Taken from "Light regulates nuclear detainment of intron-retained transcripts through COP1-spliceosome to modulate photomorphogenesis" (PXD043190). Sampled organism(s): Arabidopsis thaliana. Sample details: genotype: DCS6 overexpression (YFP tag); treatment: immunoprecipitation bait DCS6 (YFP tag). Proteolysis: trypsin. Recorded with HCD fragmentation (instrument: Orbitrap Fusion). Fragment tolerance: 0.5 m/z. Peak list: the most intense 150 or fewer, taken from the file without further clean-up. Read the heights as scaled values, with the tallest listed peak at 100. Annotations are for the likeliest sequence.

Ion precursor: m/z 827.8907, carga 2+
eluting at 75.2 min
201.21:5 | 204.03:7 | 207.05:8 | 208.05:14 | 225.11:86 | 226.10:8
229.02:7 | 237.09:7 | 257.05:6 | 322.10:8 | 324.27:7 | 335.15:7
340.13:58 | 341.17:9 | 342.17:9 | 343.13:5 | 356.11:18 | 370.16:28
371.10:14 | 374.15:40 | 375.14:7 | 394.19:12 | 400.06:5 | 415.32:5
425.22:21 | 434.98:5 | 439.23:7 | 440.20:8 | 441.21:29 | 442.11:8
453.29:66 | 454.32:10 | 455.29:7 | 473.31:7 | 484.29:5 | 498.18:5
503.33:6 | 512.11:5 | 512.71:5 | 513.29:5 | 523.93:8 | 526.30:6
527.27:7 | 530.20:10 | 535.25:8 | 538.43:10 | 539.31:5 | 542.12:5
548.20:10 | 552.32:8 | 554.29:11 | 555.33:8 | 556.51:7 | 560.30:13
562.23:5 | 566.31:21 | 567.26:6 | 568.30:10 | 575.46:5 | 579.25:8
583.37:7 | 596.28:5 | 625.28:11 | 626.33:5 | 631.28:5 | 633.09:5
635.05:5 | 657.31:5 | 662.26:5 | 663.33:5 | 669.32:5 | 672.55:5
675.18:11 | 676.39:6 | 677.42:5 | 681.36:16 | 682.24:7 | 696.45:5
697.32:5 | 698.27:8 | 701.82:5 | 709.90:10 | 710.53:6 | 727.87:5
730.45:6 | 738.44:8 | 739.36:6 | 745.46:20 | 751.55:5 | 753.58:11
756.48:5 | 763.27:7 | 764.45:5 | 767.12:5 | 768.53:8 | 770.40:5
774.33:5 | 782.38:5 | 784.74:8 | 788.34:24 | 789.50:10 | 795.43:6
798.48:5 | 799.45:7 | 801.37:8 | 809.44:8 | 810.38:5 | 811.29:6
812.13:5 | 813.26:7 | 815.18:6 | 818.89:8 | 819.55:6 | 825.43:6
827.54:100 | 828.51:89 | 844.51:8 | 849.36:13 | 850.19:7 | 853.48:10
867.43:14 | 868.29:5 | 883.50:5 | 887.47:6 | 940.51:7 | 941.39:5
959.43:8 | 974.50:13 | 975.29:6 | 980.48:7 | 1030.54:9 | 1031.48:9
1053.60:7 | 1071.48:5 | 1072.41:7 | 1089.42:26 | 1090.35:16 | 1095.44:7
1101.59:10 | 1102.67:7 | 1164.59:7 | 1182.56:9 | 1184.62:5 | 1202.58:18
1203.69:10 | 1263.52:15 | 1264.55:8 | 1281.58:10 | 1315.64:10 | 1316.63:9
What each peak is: 207.05 b2-H2O, 225.11 b2, 237.09 y2, 322.10 b3-H2O, 340.13 b3, 356.11 y3-H2O, 374.15 y3, 375.14 y3 iso1, 425.22 a4, 453.29 b4, 454.32 b4 iso1, 473.31 y4, 560.30 y5, 566.31 b5, 567.26 b5 iso1, 657.31 y6-H2O, 675.18 y6, 681.36 b6, 682.24 b6 iso1, 770.40 y7-H2O, 788.34 y7, 789.50 y7 iso1, 818.89 prec-H2O 2+, 849.36 b8-H2O, 850.19 b8-H2O iso1, 867.43 b8, 868.29 b8 iso1, 887.47 y8, 974.50 y9, 980.48 b9, 1071.48 y10-H2O, 1089.42 y10, 1090.35 y10 iso1, 1164.59 b11-H2O, 1182.56 b11, 1184.62 y11-H2O, 1202.58 y11, 1203.69 y11 iso1, 1281.58 b12, 1315.64 y12, 1316.63 y12 iso1
Match: SHDLIDSVIDSVHSM
Posterior probability: 0.99
Lower-ranked matches: none in contention
PTMs: none
Molecular formula: C69H111N19O26S
Mass error: +0.0 ppm
Bond coverage: 12 of 14
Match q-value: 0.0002
Neutral mass: 1653.767 Da